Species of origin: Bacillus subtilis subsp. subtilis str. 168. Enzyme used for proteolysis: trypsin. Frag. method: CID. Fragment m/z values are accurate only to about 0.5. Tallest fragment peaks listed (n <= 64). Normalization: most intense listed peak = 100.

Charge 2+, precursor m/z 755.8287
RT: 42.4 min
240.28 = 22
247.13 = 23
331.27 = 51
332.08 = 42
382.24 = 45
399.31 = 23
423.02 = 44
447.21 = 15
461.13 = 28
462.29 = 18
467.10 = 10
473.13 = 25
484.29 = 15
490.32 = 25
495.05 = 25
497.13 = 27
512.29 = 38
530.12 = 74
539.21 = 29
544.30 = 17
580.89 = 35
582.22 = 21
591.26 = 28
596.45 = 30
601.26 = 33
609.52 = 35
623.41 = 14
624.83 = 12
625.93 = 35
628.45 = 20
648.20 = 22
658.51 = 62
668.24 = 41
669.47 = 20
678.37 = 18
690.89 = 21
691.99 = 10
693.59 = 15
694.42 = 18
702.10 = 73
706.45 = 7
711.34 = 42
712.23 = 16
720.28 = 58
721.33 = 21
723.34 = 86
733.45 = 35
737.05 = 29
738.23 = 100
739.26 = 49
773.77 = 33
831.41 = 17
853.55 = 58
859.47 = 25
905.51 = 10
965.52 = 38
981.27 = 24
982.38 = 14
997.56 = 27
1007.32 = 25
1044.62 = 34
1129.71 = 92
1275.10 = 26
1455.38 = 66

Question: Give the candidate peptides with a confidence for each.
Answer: M[Oxidation]AYDQIDGAPEER [near certain, 99%]

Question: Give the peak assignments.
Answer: 738.23 [b6] | 1129.71 [y10] | 530.12 [y4] | 658.51 [y6] | 853.55 [b7] | 739.26 [b6 M+1] | 382.24 [b3] | 773.77 [y7] | 601.26 [y5] | 997.56 [y9-NH3] | 497.13 [b4]